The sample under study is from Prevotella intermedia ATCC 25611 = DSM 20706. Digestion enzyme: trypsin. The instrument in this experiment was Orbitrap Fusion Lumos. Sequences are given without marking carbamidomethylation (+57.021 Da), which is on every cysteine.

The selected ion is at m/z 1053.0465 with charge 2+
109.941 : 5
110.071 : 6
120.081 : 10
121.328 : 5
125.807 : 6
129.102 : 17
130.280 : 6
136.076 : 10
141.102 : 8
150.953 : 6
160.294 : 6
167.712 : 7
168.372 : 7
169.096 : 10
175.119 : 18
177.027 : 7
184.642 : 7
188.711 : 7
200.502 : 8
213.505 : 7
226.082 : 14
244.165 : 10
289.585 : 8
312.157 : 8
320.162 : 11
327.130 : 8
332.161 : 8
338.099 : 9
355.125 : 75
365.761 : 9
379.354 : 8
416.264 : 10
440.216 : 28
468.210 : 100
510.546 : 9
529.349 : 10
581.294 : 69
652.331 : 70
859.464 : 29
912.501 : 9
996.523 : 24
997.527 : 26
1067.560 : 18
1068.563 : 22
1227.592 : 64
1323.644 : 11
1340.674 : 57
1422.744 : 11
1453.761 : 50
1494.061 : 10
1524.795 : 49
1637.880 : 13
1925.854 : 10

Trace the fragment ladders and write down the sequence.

The neutral mass is 2104.078 Da for the 2+ precursor at m/z 1053.0465.

Stepping through the y ions from the C-terminus, beginning from water plus a proton (19.018):
y1 175.119: +156.101 = R
y3 416.264: +241.145 = a gap, perhaps L/I + Q
y4 529.349: +113.085 = L/I
y 859.464: +330.115 = a gap, left open
y 996.523: +137.059 = H
y 1067.560: +71.037 = A
y 1227.592: +160.032 = C(+57.02)
y 1340.674: +113.082 = L/I
y 1453.761: +113.087 = L/I
y 1524.795: +71.034 = A
y 1637.880: +113.085 = L/I
What is left from the last y ion to MH+: 467.21 = a gap, left open

b series, reading in from the N-terminus, initial value a proton (1.007):
b 226.082: +225.075 = a gap, left open
b 355.125: +129.043 = E
b 468.210: +113.085 = L/I
b 581.294: +113.084 = L/I
b 652.331: +71.037 = A

The steps fix [225.075 Da]ELLALLCAH[330.115 Da]L[241.145 Da]R, where a mass stands for residues that they leave open. Each L may be isoleucine.

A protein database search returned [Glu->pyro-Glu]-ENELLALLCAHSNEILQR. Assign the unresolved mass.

- [Glu->pyro-Glu]-EN: calculated 225.075, observed 225.075
- SNE: calculated 330.118, observed 330.115
- LQ: calculated 241.143, observed 241.145
Its calculated mass is 2104.074 Da, and the precursor gives 2104.078.

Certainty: 0.90
Ion assignments:
110.071 → H immonium
175.119 → y1
226.082 → b2
327.130 → a3
338.099 → b3-NH3
355.125 → b3
416.264 → y3
440.216 → a4
468.210 → b4
529.349 → y4
581.294 → b5
652.331 → b6
859.464 → y7
996.523 → y8
997.527 → y17^2+
1067.560 → y9
1068.563 → y9 13C
1227.592 → y10
1323.644 → y11-NH3
1340.674 → y11
1453.761 → y12
1524.795 → y13
1637.880 → y14